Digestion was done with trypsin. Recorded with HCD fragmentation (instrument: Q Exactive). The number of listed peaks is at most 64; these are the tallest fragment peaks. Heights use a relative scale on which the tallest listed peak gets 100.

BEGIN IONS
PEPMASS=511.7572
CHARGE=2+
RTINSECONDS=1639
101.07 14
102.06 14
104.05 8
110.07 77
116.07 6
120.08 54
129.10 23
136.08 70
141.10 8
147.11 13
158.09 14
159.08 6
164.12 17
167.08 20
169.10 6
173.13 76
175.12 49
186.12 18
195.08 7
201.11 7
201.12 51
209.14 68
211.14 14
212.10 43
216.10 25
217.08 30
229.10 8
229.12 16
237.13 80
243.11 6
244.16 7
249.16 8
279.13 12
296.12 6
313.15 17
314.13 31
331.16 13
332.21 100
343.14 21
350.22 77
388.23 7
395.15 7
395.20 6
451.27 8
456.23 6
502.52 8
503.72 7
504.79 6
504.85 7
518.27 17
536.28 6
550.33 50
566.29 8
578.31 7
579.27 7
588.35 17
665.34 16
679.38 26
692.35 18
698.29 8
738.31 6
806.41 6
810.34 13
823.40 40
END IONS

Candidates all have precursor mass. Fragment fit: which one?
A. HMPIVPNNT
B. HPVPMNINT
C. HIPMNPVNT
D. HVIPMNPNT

D
The b and y ions that match come to 2 for A, 1 for B, 1 for C and 6 for D.

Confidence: confident
Marked peaks:
102.06 → y1-H2O
104.05 → immonium M
110.07 → immonium H
209.14 → a2
216.10 → y2-H2O
217.08 → y2-NH3
237.13 → b2
313.15 → y3-H2O
314.13 → y3-NH3
331.16 → y3
332.21 → b3-H2O
343.14 → internal-PMN
350.22 → b3
395.20 → b7++
456.23 → internal-IPMN
578.31 → b5
692.35 → b6